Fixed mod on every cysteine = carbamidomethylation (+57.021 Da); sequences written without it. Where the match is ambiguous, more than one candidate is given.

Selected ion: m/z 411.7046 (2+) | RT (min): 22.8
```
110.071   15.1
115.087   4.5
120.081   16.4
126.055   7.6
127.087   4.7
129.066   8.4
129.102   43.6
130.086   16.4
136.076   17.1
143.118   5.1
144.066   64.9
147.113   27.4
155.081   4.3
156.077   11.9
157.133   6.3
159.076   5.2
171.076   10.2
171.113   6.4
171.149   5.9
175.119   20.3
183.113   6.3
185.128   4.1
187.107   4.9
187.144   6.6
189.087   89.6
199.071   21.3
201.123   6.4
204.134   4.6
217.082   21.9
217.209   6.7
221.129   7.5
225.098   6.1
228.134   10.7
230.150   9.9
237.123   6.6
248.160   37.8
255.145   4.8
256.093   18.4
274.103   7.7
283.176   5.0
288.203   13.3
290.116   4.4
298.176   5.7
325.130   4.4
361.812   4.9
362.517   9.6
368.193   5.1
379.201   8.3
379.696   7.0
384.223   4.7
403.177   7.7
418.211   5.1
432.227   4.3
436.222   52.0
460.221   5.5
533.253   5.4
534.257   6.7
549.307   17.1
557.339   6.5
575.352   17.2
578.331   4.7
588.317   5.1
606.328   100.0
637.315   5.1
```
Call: DTGLGMTK, 0.99
Theoretical neutral mass: 821.3953 Da; Error: -0.8 ppm; Backbone bonds with an ion: 6 of 7; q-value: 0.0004; Protein: Heat shock protein 90 (A0A0F7SUB3); Location: 80-87; Species: Phaffia rhodozyma
Assigned peaks: 129.10 = y1-H2O+, 130.09 = y1-NH3+, 143.12 = internal GL-CO, 147.11 = y1+, 159.08 = internal TG, 171.11 = internal GL, 189.09 = a2+, 199.07 = b2-H2O+, 217.08 = b2+, 228.13 = internal GLG, 230.15 = y2-H2O+, 248.16 = y2+, 256.09 = b3-H2O+, 274.10 = b3+, 290.12 = internal GMT, 379.20 = y3+, 418.21 = y4-H2O+, 436.22 = y4+, 549.31 = y5+, 588.32 = y6-H2O+, 606.33 = y6+

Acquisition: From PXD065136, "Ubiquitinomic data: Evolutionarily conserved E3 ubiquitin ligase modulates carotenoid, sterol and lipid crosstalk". Sample from Phaffia rhodozyma. Sample conditions: strain: CBS 6938; genotype: wild type; material: cells; time: 12 h culture; extract: K-ε-GG ubiquitin remnant peptide enrichment. Proteolytic enzyme: trypsin. Mass spectrometer Q Exactive HF-X, fragmentation HCD.